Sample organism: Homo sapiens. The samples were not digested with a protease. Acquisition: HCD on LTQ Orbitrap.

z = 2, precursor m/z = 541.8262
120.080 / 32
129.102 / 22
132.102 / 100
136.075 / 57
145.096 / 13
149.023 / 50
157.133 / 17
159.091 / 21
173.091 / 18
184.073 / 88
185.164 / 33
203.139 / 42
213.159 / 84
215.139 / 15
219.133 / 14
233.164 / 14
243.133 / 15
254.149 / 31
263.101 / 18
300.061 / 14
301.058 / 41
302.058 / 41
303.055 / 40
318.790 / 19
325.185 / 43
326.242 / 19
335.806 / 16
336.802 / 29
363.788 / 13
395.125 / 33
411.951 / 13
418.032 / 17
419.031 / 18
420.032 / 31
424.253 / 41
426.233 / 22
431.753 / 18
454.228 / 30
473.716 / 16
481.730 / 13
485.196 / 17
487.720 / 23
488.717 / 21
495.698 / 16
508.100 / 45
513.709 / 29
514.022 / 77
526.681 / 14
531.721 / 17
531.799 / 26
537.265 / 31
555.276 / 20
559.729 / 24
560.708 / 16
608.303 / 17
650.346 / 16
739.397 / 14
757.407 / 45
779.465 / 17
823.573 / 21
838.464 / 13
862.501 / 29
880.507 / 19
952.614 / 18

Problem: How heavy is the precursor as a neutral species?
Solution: From (m/z − 1.00728) × 2 we get 1081.638 Da.

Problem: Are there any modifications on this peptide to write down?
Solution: No modifications to list.

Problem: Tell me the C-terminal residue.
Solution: Leucine or isoleucine, symbol L/I.

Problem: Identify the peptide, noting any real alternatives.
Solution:
- VLLPEGGITAI, probability 99%

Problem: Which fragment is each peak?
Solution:
* 132.10 = y1
* 203.14 = y2
* 757.41 = y8
* 213.16 = b2
* 326.24 = b3
* 779.47 = b8
* 880.51 = b9
* 739.40 = y8-H2O
* 862.50 = b9-H2O
* 185.16 = a2
* 454.23 = internal PEGGI
* 555.28 = internal PEGGIT